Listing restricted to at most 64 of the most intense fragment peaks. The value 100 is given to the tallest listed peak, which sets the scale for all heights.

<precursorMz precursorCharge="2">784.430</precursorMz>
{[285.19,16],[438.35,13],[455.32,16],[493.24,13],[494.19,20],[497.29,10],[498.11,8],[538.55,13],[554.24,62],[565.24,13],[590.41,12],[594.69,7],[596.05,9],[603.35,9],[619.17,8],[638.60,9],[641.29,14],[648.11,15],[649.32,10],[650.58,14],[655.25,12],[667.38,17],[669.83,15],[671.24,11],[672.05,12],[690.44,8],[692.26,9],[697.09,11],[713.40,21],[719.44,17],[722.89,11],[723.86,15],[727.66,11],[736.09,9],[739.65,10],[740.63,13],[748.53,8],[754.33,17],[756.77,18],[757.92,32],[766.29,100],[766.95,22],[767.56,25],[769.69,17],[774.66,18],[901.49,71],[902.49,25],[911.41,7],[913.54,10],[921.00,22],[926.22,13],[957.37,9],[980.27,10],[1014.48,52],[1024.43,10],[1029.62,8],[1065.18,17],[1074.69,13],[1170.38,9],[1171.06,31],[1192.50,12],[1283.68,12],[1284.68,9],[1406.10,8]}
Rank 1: (cam)-NIIGVIPYFPYSK
Confidence: 0.70
Competing matches: something unlisted (confidence 0.30)
Neutral mass: 1566.845 Da
Ions assigned: b2 (285.19), b4-NH3 (438.35), b4 (455.32), y4 (494.19), b5 (554.24), y5 (641.29), b6 (667.38), y7 (901.49), y7 isotope (902.49), y8 (1014.48), b9 (1074.69), y11 (1283.68), y11 isotope (1284.68)

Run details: Taxonomy: Mus musculus. Proteins were proteolysed with trypsin. MS instrument: LTQ Orbitrap. Low-resolution MS/MS; allow 0.5 m/z on fragment masses.